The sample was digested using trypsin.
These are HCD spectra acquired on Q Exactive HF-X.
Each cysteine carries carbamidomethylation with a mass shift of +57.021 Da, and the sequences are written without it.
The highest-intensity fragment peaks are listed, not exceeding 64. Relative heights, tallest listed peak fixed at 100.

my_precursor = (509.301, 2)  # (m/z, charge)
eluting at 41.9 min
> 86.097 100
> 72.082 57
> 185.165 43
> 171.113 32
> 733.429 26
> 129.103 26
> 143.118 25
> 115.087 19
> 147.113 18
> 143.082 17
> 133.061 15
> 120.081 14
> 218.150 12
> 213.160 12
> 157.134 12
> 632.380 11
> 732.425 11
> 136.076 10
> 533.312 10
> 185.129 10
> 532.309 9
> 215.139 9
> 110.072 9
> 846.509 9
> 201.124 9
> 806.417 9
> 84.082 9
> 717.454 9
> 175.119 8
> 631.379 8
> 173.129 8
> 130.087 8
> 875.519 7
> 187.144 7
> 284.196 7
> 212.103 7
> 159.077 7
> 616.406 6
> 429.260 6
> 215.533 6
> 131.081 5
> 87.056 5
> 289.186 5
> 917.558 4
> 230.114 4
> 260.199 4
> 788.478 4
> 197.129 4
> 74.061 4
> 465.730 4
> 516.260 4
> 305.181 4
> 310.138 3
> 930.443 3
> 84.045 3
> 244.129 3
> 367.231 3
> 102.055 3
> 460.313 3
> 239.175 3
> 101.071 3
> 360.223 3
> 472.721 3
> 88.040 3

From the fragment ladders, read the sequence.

Charge 2+ and m/z 509.301 put the neutral mass of the precursor at 1016.587 Da.

Here is the y series, read from the C-terminus and starting from water plus a proton (19.018):
y1 147.113: +128.095 = K
y2 260.199: +113.086 = L/I
y4 460.313: +200.114 = perhaps L/I + S, or T + V (order unknown)
y(n) 616.406: +156.093 = perhaps R, or G + V (order unknown)
y(n) 717.454: +101.048 = T
y(n) 788.478: +71.024 = A
y(n) 875.519: +87.041 = S
Delta mass, final y ion to intact peptide (MH+): 142.08 = maybe A + A

b ions: N-terminus first, starting mass one proton (1.007):
b2 143.082: +142.075 = maybe A + A
b3 230.114: +87.032 = S

These singly charged ions give only part of the sequence: (142.075 Da)SAT(156.093 Da)(200.114 Da)LK. L = Leu or Ile.

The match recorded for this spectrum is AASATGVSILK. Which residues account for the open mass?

AA weighs 142.074, for the gap of 142.075.
GV weighs 156.090, for the gap of 156.093.
SI weighs 200.116, for the gap of 200.114.
Total: 1016.587 Da calculated, 1016.587 Da from the precursor.

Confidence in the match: 0.99
Assignments:
immonium V	72.082
immonium T	74.061
immonium K-NH3	84.082
immonium L/I	86.097
a2	115.087
y1-H2O	129.103
y1-NH3	130.087
b2	143.082
y1	147.113
b3-H2O	212.103
b3	230.114
GVS internal	244.129
y2	260.199
y9-H2O 2+	429.260
y4	460.313
y6	616.406
y7	717.454
y8	788.478
y9	875.519